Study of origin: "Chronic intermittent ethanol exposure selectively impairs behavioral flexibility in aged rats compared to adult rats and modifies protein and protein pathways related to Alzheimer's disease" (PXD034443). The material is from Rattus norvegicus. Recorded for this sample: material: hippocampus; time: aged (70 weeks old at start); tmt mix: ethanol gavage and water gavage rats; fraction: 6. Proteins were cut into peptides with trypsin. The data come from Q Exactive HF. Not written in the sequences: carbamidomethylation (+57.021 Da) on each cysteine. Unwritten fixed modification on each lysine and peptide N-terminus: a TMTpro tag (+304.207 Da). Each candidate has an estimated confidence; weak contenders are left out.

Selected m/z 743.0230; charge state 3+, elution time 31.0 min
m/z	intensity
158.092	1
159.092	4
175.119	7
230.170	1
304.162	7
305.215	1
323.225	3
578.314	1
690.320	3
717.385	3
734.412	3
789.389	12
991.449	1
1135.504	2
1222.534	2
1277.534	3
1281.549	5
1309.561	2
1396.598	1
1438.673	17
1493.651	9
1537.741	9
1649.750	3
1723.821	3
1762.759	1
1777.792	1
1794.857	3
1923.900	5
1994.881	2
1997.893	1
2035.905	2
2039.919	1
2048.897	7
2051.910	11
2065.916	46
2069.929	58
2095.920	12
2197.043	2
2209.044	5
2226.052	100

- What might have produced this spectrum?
  * GSERPSSSSGSDVWAEER - 99%

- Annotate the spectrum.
  b(12) (1438.673), y(6) (789.389), y(14) (1493.651), b(13) (1537.741), y(1) (175.119), y(2) (304.162), b(16) (1923.900), W immonium (159.092), b(14) (1723.821), y(15) (1649.750), b(4) (734.412), b(4)-NH3 (717.385), b(15) (1794.857), y(5) (690.320), b(17)-NH3 (2035.905), y(10) (1135.504), y(12) (1309.561), y(11) (1222.534), y(13) (1396.598), tag ion (305.215), y(1)-NH3 (158.092), y(8) (991.449), b(3) (578.314)

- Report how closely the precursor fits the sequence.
  The calculated value is m/z 743.0231, and the resulting error is -0.1 ppm.